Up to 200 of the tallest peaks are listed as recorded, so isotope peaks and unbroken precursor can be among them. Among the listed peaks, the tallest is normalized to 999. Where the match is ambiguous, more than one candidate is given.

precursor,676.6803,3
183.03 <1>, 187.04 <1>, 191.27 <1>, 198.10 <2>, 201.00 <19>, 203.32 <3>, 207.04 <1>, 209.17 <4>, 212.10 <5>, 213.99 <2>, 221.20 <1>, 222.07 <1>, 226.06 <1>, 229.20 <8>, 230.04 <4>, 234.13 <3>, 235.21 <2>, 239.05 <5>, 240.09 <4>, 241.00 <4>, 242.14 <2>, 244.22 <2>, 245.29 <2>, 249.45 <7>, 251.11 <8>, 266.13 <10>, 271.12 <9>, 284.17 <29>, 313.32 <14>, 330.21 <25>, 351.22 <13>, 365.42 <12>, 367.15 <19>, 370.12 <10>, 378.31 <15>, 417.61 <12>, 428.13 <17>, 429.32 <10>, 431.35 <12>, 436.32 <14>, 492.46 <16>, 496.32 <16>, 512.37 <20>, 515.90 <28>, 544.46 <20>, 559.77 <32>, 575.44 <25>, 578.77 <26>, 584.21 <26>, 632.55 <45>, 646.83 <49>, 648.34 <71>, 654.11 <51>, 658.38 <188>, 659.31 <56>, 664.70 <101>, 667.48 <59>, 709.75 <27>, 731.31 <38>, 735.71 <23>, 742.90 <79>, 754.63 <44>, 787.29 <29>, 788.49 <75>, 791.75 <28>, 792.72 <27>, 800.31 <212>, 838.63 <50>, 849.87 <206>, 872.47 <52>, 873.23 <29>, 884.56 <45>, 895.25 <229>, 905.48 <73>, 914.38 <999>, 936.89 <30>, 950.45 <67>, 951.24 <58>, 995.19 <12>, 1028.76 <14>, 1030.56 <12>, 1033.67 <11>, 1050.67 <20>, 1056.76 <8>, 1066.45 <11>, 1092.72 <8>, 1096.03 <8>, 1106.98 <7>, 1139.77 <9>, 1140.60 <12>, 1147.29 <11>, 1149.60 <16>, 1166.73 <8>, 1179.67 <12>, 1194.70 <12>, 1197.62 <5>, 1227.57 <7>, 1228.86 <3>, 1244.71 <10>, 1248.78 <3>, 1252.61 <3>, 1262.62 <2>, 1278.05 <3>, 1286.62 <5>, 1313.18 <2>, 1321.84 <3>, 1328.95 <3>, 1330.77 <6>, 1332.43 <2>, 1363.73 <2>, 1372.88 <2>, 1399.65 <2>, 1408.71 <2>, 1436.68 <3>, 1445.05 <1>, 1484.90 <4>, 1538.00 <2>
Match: TVEVDGYNAIQVGFEDK[Label:13C(6)15N(2)]K[Label:13C(6)15N(2)]
Estimated probability: 0.90
Mods: a heavy SILAC label on K17 and a heavy SILAC label on K18
Chemical formula: C77[13C]12H138N18[15N]4O31
Calculated monoisotopic mass: 2027.0182 Da
Mass error: +0.4 ppm
Share of listed intensity explained: 46%
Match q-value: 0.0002
Protein match: Large ribosomal subunit protein uL3 (rplC, A6QJ92)
Protein positions: 40-57
Organism: Staphylococcus aureus
Order taken from the database: T1-V2, G6-Q11, V12-K18
Explained peaks:
mz,ion
330.21,b3
544.46,b5
664.70,b13-H2O²⁺
742.90,y13²⁺
800.31,y14²⁺
838.63,y7
849.87,y15²⁺
905.48,y16-H2O²⁺
914.38,y16²⁺

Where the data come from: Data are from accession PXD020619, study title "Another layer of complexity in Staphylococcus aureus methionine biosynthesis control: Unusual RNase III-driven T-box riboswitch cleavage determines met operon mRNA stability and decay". Sampled organism(s): Staphylococcus aureus subsp. aureus str. Newman. Recorded for this sample: strain: Newman; material: cells; medium: chemically defined medium without methionine; treatment: methionine addition after methionine deprivation; dose: 10 mM methionine. Digestion of the proteins employed trypsin. Low-resolution MS/MS; allow 0.5 m/z on fragment masses.